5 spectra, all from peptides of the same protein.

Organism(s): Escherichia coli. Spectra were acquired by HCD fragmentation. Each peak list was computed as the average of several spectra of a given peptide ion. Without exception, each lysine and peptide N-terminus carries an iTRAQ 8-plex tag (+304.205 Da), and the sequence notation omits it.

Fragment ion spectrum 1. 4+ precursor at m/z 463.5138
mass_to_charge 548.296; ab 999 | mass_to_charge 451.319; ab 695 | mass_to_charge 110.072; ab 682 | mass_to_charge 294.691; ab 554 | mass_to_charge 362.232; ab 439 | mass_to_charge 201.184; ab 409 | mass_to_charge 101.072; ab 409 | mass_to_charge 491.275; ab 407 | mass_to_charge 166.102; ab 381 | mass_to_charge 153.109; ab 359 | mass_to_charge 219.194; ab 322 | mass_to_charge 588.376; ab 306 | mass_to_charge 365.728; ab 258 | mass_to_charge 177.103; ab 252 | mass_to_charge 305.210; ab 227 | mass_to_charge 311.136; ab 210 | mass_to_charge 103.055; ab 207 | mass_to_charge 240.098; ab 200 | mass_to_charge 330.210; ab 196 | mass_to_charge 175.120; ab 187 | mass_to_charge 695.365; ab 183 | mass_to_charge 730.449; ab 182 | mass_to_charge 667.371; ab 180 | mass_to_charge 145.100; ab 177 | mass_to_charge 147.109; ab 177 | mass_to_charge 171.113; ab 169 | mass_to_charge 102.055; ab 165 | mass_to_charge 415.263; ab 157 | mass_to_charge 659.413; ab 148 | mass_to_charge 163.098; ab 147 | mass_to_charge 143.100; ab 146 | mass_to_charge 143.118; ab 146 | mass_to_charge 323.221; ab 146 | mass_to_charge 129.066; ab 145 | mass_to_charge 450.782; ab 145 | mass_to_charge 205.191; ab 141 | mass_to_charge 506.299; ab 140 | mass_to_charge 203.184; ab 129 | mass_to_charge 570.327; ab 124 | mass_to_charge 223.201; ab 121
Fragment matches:
| m/z | ion |
|---|---|
| 101.07 | immonium Q |
| 102.06 | immonium E |
| 110.07 | immonium H |
| 143.12 | int(AV-CO) |
| 171.11 | int(AV) |
| 294.69 | y2 2+ |
| 305.21 | intact tag |
| 330.21 | y3 2+ |
| 362.23 | b1 |
| 365.73 | y4 2+ |
| 415.26 | y5 2+ |
| 450.78 | y6 2+ |
| 451.32 | y1 |
| 491.28 | b2 |
| 506.30 | y7-NH3 2+ |
| 548.30 | b3 |
| 570.33 | y8-NH3 2+ |
| 588.38 | y2 |
| 659.41 | y3 |
| 667.37 | a4 |
| 695.37 | b4 |
| 730.45 | y4 |
Best match: GEGFQQAVAAHK (99%)

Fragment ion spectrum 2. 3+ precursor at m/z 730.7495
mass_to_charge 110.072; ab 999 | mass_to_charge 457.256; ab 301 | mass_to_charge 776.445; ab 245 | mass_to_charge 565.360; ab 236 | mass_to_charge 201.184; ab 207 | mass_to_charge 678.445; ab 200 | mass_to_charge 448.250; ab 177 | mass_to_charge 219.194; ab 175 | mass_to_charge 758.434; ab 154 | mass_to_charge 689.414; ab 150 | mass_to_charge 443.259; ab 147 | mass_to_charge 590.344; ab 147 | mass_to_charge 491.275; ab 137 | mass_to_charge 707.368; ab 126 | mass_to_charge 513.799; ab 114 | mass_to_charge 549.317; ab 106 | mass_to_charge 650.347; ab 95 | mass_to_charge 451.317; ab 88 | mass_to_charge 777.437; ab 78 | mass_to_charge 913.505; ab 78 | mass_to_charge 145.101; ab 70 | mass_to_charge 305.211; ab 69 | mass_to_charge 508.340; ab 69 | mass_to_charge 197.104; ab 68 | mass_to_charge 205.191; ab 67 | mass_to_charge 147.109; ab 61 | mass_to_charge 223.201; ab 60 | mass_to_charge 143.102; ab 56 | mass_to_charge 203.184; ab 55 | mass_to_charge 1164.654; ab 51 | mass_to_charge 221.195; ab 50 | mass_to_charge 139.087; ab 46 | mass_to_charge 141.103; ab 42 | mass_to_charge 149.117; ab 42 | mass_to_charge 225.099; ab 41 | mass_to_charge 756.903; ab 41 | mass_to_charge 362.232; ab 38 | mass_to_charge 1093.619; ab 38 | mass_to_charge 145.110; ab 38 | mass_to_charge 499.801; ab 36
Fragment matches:
| m/z | ion |
|---|---|
| 110.07 | immonium H |
| 197.10 | int(SH-CO) |
| 225.10 | int(SH) |
| 305.21 | intact tag |
| 362.23 | b1 |
| 448.25 | b6-H2O 2+ |
| 451.32 | y1 |
| 457.26 | b6 2+ |
| 491.28 | b2 |
| 508.34 | y2 |
| 513.80 | b7 2+ |
| 549.32 | b8 2+ |
| 565.36 | y3 |
| 590.34 | b3 |
| 650.35 | b10 2+ |
| 678.45 | y4 |
| 689.41 | b4 |
| 707.37 | b11 2+ |
| 756.90 | b12 2+ |
| 758.43 | b5-H2O |
| 776.45 | b5 |
| 777.44 | b5 iso1 |
| 913.51 | b6 |
| 1093.62 | y8 |
| 1164.65 | y9 |
Best match: GEVVSHIASDNVLGGK (99%)

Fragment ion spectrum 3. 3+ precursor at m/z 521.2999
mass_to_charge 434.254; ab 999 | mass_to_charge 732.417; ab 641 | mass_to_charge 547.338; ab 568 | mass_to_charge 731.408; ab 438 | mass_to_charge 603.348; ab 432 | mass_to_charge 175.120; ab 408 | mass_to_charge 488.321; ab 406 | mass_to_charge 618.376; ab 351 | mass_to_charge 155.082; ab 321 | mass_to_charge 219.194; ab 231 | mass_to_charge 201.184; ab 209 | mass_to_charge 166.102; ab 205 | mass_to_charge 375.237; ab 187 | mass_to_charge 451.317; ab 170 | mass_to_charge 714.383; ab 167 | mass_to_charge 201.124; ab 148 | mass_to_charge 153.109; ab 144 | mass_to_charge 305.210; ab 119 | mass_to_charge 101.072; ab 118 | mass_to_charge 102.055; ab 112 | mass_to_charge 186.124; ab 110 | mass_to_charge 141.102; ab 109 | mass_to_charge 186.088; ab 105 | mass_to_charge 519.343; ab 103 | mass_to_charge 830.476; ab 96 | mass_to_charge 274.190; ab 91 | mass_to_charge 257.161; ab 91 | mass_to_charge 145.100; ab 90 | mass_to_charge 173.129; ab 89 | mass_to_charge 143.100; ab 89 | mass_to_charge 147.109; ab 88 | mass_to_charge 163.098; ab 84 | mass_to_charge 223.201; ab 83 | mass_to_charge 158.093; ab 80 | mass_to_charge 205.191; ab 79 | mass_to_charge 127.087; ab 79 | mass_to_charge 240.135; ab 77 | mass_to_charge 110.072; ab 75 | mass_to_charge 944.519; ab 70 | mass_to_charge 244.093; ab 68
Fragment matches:
| m/z | ion |
|---|---|
| 101.07 | immonium Q |
| 102.06 | immonium E |
| 158.09 | y1-NH3 |
| 173.13 | int(TV-CO) |
| 175.12 | y1 |
| 186.09 | int(AN) |
| 201.12 | int(TV) |
| 244.09 | int(QD) |
| 257.16 | y2-NH3 |
| 274.19 | y2 |
| 305.21 | intact tag |
| 375.24 | y3 |
| 434.25 | b1 |
| 488.32 | y4 |
| 519.34 | a2 |
| 547.34 | b2 |
| 603.35 | y5 |
| 618.38 | b3 |
| 731.41 | y6 |
| 732.42 | b4 |
| 830.48 | y7 |
| 944.52 | y8 |
Best match: ELANVQDLTVR (99%)

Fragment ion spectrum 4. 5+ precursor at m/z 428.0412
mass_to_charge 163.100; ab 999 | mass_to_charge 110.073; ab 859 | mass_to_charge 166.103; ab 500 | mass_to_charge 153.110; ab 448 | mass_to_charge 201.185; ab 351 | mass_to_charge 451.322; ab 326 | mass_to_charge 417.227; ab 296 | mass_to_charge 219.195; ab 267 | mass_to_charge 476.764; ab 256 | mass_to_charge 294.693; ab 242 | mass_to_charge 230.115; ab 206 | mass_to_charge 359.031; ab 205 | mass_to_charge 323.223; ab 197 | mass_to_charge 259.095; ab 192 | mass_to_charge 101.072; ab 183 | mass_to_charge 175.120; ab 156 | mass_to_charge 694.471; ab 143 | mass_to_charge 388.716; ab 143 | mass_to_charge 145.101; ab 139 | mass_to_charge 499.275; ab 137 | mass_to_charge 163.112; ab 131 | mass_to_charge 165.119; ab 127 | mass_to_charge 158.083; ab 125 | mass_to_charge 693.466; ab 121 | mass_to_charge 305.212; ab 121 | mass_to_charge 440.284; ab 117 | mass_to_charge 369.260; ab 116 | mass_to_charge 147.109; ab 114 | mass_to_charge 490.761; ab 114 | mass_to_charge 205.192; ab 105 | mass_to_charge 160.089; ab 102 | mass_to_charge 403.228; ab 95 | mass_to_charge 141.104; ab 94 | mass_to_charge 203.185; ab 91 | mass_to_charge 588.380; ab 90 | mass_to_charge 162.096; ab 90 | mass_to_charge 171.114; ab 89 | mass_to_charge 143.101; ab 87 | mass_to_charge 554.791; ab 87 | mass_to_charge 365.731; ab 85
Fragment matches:
| m/z | ion |
|---|---|
| 101.07 | immonium Q |
| 110.07 | immonium H |
| 294.69 | y2 2+ |
| 305.21 | intact tag |
| 365.73 | y4 2+ |
| 388.72 | b4 2+ |
| 417.23 | b5 2+ |
| 451.32 | y1 |
| 490.76 | b6 2+ |
| 554.79 | b7 2+ |
| 588.38 | y2 |
Best match: ERGEGFQQAVAAHK (99%)

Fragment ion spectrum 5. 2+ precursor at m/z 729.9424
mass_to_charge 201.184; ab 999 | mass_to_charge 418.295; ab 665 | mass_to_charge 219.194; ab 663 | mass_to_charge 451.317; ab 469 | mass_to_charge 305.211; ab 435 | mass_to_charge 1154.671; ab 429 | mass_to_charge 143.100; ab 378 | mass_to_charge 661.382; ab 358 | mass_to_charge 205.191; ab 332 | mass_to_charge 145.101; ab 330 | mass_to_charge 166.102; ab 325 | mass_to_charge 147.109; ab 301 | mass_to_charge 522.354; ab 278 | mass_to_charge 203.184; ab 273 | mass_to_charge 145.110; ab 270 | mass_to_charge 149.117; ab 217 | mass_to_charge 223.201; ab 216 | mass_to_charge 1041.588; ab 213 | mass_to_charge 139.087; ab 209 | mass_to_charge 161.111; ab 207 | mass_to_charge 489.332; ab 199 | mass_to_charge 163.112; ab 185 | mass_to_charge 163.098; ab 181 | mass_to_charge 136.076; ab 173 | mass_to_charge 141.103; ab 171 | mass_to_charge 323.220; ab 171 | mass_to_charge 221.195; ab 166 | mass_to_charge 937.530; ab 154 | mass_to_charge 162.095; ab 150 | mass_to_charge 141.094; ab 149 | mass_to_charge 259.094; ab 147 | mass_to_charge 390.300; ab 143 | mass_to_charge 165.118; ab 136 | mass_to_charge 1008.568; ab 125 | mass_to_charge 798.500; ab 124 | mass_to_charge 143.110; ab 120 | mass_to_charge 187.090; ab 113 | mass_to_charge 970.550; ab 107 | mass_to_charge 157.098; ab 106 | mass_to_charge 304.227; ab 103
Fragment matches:
| m/z | ion |
|---|---|
| 136.08 | immonium Y |
| 305.21 | intact tag |
| 390.30 | a1 |
| 418.30 | b1 |
| 451.32 | y1 |
| 489.33 | b2 |
| 522.35 | y2 |
| 661.38 | b4 |
| 798.50 | y4 |
| 937.53 | b6 |
| 970.55 | y6 |
| 1008.57 | b7 |
| 1041.59 | y7 |
Best match: IAGDYIAK (99%)

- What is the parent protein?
  Ribose import binding protein RbsB (rbsB, P02925).

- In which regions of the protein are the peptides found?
  ELANVQDLTVR (71-81), GEVVSHIASDNVLGGK (120-135), IAGDYIAK (136-143), ERGEGFQQAVAAHK (165-178), GEGFQQAVAAHK (167-178).

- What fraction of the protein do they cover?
  The protein has 296 residues and they cover 49 of them (17%).